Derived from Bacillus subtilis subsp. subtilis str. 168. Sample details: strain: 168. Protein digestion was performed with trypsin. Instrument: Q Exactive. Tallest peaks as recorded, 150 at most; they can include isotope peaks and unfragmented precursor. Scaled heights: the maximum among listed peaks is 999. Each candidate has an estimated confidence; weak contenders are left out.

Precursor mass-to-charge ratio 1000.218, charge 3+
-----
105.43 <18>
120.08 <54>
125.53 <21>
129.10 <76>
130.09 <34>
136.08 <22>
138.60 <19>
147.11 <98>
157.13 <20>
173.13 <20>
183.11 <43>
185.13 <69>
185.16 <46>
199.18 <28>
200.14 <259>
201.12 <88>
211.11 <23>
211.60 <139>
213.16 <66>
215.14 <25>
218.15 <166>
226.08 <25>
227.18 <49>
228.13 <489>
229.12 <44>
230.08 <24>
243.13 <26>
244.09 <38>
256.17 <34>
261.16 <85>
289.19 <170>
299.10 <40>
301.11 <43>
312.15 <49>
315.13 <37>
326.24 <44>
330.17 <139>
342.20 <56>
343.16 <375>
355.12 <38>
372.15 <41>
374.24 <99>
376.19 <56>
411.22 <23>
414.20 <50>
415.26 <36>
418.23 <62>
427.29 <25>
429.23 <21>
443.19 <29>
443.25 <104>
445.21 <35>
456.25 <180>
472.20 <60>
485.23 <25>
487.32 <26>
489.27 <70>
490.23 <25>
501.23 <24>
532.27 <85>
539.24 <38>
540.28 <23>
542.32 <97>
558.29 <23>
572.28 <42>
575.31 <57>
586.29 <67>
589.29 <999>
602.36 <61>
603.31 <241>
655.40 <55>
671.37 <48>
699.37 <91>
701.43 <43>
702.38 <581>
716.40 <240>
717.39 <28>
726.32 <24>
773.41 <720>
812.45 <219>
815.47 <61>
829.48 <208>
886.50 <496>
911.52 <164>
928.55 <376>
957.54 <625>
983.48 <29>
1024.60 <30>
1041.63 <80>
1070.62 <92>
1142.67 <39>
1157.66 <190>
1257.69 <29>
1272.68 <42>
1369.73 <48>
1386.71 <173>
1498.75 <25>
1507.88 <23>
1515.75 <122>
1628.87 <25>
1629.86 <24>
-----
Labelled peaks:
| m/z | ion |
|---|---|
| 147.11 | y1 |
| 218.15 | y2 |
| 289.19 | y3 |
| 418.23 | y4 |
| 532.27 | y5 |
| 589.29 | y6 |
| 702.38 | y7 |
| 773.41 | y8 |
| 886.50 | y9 |
| 957.54 | y10 |
| 1070.62 | y11 |
| 1157.66 | y12 |
| 1272.68 | y13 |
| 1386.71 | y14 |
| 1515.75 | y15 |
| 228.13 | b2 |
| 343.16 | b3 |
| 456.25 | b4 |
| 603.31 | b5 |
| 716.40 | b6 |
| 829.48 | b7 |
| 928.55 | b8 |
| 1041.63 | b9 |
| 1142.67 | b10 |
| 129.10 | y1-H2O |
| 130.09 | y1-NH3 |
| 201.12 | y2-NH3 |
| 1498.75 | y15-NH3 |
| 211.11 | b2-NH3 |
| 586.29 | b5-NH3 |
| 699.37 | b6-NH3 |
| 812.45 | b7-NH3 |
| 911.52 | b8-NH3 |
| 1024.60 | b9-NH3 |
| 200.14 | a2 |
| 575.31 | a5 |
| 157.13 | int LA-CO |
| 185.13 | int LA |
| 185.16 | int LV-CO |
| 199.18 | int LL-CO |
| 213.16 | int LV |
| 215.14 | int IT |
| 226.08 | int EN-H2O |
| 227.18 | int LL |
| 229.12 | int LD |
| 230.08 | int ND |
| 243.13 | int LE |
| 244.09 | int EN |
| 256.17 | int ALA |
| 261.16 | int LF |
| 301.11 | int GNE |
| 312.15 | int ITD-H2O |
| 315.13 | int NEA |
| 326.24 | int LLV |
| 330.17 | int ITD |
| 342.20 | int LDL |
| 372.15 | int GNEA |
| 374.24 | int LFL |
| 376.19 | int DLF |
| 414.20 | int IGNE |
| 427.29 | int LVIT |
| 443.25 | int ITDI |
| 472.20 | int LEND |
| 489.27 | int LDLF |
| 120.08 | imm F |
Top hit: NLDLFLLVITDILENDSLALAIGNEAAK
How sure: 99%
Also possible: nothing close
Monoisotopic mass: 2997.6274 Da | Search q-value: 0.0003 | Protein match: Manganese-dependent inorganic pyrophosphatase (ppaC, P37487) | Taxon: Bacillus subtilis | Precursor neutral mass: 2997.632 Da | Residues the ladder does not order: N1-L2, D11-L13